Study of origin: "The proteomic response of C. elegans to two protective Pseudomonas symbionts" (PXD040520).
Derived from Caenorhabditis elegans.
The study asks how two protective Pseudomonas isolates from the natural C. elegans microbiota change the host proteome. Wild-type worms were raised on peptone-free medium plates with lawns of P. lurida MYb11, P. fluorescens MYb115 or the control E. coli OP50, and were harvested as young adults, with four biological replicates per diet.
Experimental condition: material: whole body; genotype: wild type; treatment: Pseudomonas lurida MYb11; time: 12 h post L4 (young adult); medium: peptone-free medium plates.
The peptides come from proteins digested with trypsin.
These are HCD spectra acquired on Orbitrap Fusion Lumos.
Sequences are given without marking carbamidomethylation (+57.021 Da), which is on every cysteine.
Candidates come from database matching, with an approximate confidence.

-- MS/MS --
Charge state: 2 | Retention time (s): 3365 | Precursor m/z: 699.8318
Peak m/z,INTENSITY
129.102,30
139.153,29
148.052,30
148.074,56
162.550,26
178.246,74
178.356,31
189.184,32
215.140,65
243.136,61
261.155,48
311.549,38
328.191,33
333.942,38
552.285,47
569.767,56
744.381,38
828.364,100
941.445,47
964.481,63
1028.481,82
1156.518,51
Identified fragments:
- y2 +NK, 261.155
- y5 +GAY, 552.285
- y7 +M(+15.99)E, 828.364
- y8 +L, 941.445
- y9 +S, 1028.481
- y10 +Q, 1156.518
- b2 +IE, 243.136
- y1-H2O, 129.102
- y9-CH4SO, 964.481
- y10-H2O++, 569.767
- a2, 215.140
Candidate: IEQSLM(+15.99)EGAYNK (99%)
Modifications: oxidation on M6
Formula: C59H95N15O22S
Error: -0.5 ppm
Cleavages seen: 6 of 11
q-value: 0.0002
Taxon: Caenorhabditis elegans
Precursor neutral mass: 1397.649 Da